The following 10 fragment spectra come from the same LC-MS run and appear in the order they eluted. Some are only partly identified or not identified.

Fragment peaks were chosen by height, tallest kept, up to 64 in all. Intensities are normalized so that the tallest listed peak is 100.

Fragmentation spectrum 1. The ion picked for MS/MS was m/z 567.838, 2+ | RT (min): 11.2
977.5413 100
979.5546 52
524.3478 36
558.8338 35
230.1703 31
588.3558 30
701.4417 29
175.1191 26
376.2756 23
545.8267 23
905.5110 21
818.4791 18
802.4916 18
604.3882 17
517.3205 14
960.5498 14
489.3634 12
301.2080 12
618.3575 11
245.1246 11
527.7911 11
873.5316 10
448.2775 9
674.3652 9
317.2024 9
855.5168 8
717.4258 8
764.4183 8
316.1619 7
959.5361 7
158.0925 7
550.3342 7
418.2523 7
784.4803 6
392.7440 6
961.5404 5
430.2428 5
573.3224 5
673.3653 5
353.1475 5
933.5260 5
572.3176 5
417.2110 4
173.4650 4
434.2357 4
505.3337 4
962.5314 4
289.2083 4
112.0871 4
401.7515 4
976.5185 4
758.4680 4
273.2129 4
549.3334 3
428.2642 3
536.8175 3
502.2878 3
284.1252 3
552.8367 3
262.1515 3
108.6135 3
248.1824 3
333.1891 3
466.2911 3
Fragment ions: 112.0871 -> imm. R-NH3; 158.0925 -> y1-NH3; 175.1191 -> y1; 230.1703 -> whole tag; 245.1246 -> y2-NH3; 262.1515 -> y2; 289.2083 -> a1; 316.1619 -> y3-NH3; 317.2024 -> b1; 333.1891 -> y3; 417.2110 -> y4-NH3; 418.2523 -> b2; 434.2357 -> y4; 517.3205 -> b3; 558.8338 -> parent-H2O 2+; 588.3558 -> b4; 618.3575 -> y6; 701.4417 -> b5; 717.4258 -> y7; 784.4803 -> b6-H2O; 802.4916 -> b6; 818.4791 -> y8; 855.5168 -> b7-H2O; 873.5316 -> b7; 960.5498 -> b8
Suggested sequence: (+229.16)-STVALTASR - 99%

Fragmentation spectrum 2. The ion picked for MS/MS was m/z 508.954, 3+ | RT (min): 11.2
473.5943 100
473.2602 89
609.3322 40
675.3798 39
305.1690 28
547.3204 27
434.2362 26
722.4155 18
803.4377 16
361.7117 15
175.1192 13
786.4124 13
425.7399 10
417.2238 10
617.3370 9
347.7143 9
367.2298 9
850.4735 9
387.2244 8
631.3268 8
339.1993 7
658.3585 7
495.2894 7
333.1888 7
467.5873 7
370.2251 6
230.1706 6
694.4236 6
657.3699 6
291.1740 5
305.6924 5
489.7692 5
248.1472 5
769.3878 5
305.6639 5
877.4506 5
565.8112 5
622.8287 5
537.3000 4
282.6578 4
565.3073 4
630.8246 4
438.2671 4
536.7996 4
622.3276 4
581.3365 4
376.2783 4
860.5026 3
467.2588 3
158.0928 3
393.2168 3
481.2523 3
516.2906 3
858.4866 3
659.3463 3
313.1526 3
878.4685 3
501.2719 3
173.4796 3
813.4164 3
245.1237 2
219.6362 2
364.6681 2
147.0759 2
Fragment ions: 158.0928 -> y1-NH3; 175.1192 -> y1; 219.6362 -> b2 2+; 230.1706 -> whole tag; 245.1237 -> y2-NH3; 248.1472 -> b3 2+; 305.1690 -> b4 2+; 333.1888 -> y3; 361.7117 -> b5 2+; 367.2298 -> b1; 393.2168 -> y7-H2O 2+; 417.2238 -> b6-NH3 2+; 425.7399 -> b6 2+; 434.2362 -> y4; 438.2671 -> b2; 481.2523 -> b7-NH3 2+; 489.7692 -> b7 2+; 495.2894 -> b3; 547.3204 -> y5; 581.3365 -> a4; 609.3322 -> b4; 657.3699 -> y6-H2O; 658.3585 -> y6-NH3; 675.3798 -> y6; 694.4236 -> a5; 722.4155 -> b5; 786.4124 -> y7-NH3; 803.4377 -> y7; 850.4735 -> b6
Suggested sequence: (+229.16)-HAGNLQQLTASR - 99%

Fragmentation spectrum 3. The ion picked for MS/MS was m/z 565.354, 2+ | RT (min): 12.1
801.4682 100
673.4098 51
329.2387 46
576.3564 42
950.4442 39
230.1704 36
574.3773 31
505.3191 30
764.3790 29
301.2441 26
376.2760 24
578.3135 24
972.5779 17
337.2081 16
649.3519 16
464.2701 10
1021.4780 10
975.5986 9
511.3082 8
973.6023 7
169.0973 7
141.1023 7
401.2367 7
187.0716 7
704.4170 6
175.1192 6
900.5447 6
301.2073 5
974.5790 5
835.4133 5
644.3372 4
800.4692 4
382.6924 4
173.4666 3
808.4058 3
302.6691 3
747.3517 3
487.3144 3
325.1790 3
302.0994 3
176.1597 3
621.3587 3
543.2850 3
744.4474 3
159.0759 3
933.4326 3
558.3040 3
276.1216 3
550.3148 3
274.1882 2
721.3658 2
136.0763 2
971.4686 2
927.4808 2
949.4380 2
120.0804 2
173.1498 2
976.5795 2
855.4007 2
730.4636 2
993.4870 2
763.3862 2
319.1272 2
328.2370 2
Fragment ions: 230.1704 -> whole tag; 301.2441 -> a1; 329.2387 -> b1; 376.2760 -> y1; 401.2367 -> y6 2+; 505.3191 -> y2; 576.3564 -> y3; 704.4170 -> y5; 801.4682 -> y6
Suggested sequence: (+229.16)-VPGAAEK(+229.16) - 70%

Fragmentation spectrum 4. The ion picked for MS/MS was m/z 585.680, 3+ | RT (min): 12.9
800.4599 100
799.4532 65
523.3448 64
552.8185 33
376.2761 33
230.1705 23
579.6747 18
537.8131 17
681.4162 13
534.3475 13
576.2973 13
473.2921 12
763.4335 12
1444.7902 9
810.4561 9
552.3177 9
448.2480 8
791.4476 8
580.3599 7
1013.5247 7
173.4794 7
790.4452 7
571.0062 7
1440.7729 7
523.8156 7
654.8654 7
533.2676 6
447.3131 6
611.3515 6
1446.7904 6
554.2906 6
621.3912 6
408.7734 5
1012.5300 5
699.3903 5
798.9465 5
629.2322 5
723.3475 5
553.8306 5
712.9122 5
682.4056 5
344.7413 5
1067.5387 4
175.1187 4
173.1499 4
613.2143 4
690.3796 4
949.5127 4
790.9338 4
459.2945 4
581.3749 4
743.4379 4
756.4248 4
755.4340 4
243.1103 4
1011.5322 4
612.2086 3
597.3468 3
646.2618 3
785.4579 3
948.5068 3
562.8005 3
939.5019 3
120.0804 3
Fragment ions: 120.0804 -> imm. F; 230.1705 -> whole tag; 344.7413 -> b2 2+; 376.2761 -> y1; 408.7734 -> b3 2+; 447.3131 -> y2; 473.2921 -> b4 2+; 534.3475 -> y3; 537.8131 -> b5 2+; 579.6747 -> parent-H2O 3+; 611.3515 -> b6 2+; 654.8654 -> b7 2+; 681.4162 -> y4; 690.3796 -> b8 2+; 712.9122 -> y8 2+; 810.4561 -> y5; 939.5019 -> y6
Suggested sequence: (+229.16)-TK(+229.16)QEEFSAK(+229.16) - 99%

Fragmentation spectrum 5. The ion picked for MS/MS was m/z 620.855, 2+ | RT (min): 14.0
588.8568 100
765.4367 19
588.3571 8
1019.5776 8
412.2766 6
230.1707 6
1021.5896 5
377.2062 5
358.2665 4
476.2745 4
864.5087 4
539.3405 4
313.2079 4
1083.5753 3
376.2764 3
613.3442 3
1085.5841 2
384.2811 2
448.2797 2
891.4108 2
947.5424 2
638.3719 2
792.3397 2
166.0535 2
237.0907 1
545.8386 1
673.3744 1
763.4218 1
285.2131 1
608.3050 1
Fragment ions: none made
Suggested sequence: unassigned

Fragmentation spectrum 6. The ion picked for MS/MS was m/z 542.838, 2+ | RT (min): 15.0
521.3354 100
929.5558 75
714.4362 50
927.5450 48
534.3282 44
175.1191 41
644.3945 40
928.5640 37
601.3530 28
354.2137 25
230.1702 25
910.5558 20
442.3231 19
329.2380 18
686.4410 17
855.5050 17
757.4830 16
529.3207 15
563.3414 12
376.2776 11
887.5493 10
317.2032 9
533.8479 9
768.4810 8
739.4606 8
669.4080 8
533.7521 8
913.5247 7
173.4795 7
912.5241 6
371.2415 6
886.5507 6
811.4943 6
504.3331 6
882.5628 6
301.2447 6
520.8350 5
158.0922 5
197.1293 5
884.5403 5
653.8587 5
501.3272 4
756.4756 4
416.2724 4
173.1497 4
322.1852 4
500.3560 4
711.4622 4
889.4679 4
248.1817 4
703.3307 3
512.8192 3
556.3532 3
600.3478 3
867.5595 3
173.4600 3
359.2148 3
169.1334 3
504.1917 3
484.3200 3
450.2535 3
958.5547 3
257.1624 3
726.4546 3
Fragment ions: 158.0922 -> y1-NH3; 175.1191 -> y1; 230.1702 -> whole tag; 257.1624 -> y2-NH3; 317.2032 -> b1; 354.2137 -> y3-NH3; 371.2415 -> y3; 416.2724 -> b2; 484.3200 -> y4; 534.3282 -> parent-NH3 2+; 601.3530 -> b4; 669.4080 -> y6; 686.4410 -> a5; 714.4362 -> b5; 768.4810 -> y7; 811.4943 -> b6; 882.5628 -> a7; 910.5558 -> b7
Suggested sequence: (+229.16)-SVQGLPVR - 75%

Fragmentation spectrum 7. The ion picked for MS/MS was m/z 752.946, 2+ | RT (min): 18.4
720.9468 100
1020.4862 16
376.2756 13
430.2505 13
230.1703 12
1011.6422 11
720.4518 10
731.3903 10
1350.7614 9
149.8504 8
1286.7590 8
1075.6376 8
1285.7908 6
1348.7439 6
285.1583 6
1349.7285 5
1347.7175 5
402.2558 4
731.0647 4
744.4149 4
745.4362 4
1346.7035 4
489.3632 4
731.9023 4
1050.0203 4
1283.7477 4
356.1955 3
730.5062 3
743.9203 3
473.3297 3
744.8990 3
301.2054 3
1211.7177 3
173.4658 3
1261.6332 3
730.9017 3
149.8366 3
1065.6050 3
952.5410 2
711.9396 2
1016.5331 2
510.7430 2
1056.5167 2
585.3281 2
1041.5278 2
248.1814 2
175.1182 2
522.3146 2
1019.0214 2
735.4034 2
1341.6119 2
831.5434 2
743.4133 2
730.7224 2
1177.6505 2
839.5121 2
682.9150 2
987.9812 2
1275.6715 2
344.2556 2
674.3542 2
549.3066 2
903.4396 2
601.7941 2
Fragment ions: 230.1703 -> whole tag; 301.2054 -> b1; 376.2756 -> y1; 402.2558 -> a2; 430.2505 -> b2; 489.3632 -> y2; 720.9468 -> parent-CH4SO 2+; 730.5062 -> y4; 831.5434 -> y5; 903.4396 -> b6; 1011.6422 -> y7-CH4SO; 1016.5331 -> b7; 1075.6376 -> y7
Suggested sequence: (+229.16)-AEPM(+15.99)TQLIK(+229.16) - 90%

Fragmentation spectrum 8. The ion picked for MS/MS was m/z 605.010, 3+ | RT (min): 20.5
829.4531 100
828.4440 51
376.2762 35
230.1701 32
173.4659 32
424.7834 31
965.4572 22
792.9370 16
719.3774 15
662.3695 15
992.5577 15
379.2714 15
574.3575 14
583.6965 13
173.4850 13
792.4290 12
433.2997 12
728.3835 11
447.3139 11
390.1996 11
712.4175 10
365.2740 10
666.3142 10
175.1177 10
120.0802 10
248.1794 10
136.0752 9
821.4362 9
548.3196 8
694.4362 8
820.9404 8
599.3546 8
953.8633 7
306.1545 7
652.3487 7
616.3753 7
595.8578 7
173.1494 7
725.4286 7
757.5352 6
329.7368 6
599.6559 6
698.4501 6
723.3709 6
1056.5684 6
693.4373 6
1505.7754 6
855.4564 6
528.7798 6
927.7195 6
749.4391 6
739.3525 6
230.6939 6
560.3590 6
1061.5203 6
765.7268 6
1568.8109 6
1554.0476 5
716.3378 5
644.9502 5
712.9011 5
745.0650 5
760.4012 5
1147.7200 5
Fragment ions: none made
Suggested sequence: none found

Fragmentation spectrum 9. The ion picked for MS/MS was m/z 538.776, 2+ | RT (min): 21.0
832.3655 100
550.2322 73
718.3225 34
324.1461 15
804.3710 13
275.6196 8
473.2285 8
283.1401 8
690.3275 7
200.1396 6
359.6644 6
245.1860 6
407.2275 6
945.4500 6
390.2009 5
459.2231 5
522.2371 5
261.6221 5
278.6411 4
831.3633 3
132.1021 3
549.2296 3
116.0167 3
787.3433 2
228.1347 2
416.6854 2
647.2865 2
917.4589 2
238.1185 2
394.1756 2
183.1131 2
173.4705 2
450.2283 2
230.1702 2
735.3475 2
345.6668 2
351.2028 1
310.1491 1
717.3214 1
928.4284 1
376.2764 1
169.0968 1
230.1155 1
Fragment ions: 132.1021 -> y1; 169.0968 -> PA internal; 200.1396 -> NI-CO internal; 228.1347 -> NI internal; 230.1702 -> whole tag; 245.1860 -> y2; 283.1401 -> PAN internal; 390.2009 -> b1; 522.2371 -> a2; 550.2322 -> b2; 647.2865 -> b3; 690.3275 -> a4; 718.3225 -> b4; 804.3710 -> a5; 832.3655 -> b5; 917.4589 -> a6; 928.4284 -> b6-NH3; 945.4500 -> b6
Suggested sequence: (+229.16)-C(+57.02)C(+57.02)PANII - 95%

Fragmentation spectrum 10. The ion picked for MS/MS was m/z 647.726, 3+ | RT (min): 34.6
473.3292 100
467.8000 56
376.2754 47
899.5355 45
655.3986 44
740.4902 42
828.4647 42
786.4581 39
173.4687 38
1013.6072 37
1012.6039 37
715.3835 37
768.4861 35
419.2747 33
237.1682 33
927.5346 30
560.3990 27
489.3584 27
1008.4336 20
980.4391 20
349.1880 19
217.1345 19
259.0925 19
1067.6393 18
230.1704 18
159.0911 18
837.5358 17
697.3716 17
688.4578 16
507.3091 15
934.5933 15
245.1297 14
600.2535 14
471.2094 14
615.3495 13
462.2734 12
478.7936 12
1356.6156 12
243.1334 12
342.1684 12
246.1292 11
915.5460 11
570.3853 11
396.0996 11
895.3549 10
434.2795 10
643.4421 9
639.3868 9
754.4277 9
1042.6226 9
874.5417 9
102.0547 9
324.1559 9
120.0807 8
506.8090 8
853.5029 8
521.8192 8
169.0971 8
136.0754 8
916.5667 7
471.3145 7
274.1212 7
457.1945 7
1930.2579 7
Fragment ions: 102.0547 -> imm. E; 159.0911 -> imm. W; 230.1704 -> whole tag; 376.2754 -> y1; 471.3145 -> b3; 489.3584 -> y2; 521.8192 -> y7 2+; 560.3990 -> y3; 570.3853 -> b4; 688.4578 -> y4; 786.4581 -> b6; 874.5417 -> y5; 899.5355 -> b7; 1042.6226 -> y7; 1067.6393 -> b9
Suggested sequence: (+229.16)-GALVSELPAWQALK(+229.16) - 95%

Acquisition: The sample material stems from Chlamydomonas reinhardtii. The study examines extracellular vesicles released by the green microalga Chlamydomonas reinhardtii at different growth stages and under nitrogen depletion. EV proteomes were compared across logarithmic growth, nitrogen depletion and plateau (stationary) stage cultures, each in triplicate. Protease used: trypsin. Instrument = Orbitrap Fusion; fragmentation = HCD.